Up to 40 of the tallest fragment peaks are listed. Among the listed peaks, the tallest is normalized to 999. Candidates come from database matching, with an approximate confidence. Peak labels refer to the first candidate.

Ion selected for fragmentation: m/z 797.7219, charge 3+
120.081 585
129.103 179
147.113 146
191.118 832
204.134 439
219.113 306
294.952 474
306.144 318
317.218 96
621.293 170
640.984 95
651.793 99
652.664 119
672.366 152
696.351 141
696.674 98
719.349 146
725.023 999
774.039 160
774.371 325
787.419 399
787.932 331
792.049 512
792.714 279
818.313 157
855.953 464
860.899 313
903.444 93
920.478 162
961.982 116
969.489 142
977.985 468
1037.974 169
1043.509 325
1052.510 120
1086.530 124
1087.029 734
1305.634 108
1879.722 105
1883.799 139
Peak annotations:
147.113: y1
204.134: y2
317.218: y3
672.366: y7
787.419: y16^2
855.953: y17^2
920.478: y18^2
977.985: y19^2
1043.509: y20^2
1087.029: y21^2
725.023: y21^3
774.039: y22^3
219.113: b2
306.144: b3
818.313: b7
1037.974: b20^2
129.103: y1-18
191.118: a2
792.049: prec-17^3
120.081: immonium F
774.371: y22^3 13C
Top hit: AFSMDEHNAALRTAGFPNGSLGK
Match confidence: good
Modifications: none | Theoretical neutral mass: 2390.1437 Da

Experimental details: Biological source: Homo sapiens. For digestion, trypsin was used. Fragmentation used: HCD.